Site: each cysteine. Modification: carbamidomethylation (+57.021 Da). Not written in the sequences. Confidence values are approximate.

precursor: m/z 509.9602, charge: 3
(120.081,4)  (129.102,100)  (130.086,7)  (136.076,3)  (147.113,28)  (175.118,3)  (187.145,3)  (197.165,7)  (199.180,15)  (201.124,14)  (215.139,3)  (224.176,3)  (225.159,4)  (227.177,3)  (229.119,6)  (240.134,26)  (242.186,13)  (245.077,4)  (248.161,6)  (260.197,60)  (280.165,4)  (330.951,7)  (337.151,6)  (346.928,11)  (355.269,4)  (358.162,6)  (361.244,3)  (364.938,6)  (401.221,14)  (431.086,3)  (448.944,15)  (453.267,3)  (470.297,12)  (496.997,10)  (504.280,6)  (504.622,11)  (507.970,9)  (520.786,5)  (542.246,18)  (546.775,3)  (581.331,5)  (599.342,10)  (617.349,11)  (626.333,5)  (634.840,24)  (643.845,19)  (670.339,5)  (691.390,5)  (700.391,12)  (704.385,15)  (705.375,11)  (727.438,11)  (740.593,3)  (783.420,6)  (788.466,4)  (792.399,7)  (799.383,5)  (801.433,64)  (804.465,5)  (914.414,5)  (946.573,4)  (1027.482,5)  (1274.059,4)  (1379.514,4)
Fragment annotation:
- y1, 147.11
- y2, 260.20
- y5, 617.35
- y6, 704.39
- y7, 801.43
- y7++, 401.22
- y11++, 643.85
- y12++, 700.39
- b2, 242.19
- b3, 355.27
- b4, 470.30
- b5, 599.34
- b6, 727.44
- b11++, 634.84
- b12++, 691.39
- y1-H2O, 129.10
- y1-NH3, 130.09
- y7-H2O, 783.42
- y9-H2O++, 520.79
- b2-H2O, 224.18
- b2-NH3, 225.16
- b4-NH3, 453.27
- b5-H2O, 581.33
- b11-NH3++, 626.33
- prec-NH3+++, 504.28
- internal LL-CO, 199.18
- internal SL, 201.12
- internal LL, 227.18
- internal LD, 229.12
- internal DQ(deam), 245.08
- internal LDQ(deam), 358.16
- internal PSLED, 542.25
Peptide call: KLLDQ(deam)KPSLEDLK
Match confidence: secure, 99%
Monoisotopic mass: 1526.8556 Da | Precursor mass error: +2.1 ppm | Cleavages seen: 10 of 12 | Observed mass: 1526.859 Da | Stretches of unproven order: L9-D11

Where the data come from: Source species: Homo sapiens. For digestion, trypsin was used. The data were collected using HCD fragmentation.